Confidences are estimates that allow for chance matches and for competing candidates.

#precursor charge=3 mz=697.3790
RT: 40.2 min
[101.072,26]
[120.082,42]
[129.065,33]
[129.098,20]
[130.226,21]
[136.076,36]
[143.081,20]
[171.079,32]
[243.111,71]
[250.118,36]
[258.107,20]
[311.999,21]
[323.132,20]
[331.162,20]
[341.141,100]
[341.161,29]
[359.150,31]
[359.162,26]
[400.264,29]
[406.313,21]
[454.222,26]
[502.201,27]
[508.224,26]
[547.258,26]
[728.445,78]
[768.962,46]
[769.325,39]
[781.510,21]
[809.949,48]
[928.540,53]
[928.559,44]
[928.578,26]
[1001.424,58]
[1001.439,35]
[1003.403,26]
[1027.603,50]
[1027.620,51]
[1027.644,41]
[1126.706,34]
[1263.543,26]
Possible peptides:
1. [+26.0157]-SGSTIGTGNYVVTVGLGTPKR, 0.35
Observed mass: 2089.115 Da
Peak annotations: 400.264 -> y3 +PKR | 728.445 -> y7 | 928.559 -> y9 +TV | 1027.620 -> y10 +V | 1126.706 -> y11 +V | 809.949 -> y16^2 | 171.079 -> b2 +[+26.0157]-SG | 258.107 -> b3 +S | 359.150 -> b4 +T | 341.141 -> b4-18 | 454.222 -> b5-18 | 143.081 -> a2 | 331.162 -> a4 | 136.076 -> imm. Y

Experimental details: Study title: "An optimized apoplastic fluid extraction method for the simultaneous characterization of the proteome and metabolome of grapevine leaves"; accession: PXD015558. The material is from Vitis vinifera. The digestion used trypsin. Analysis was carried out on TripleTOF 6600.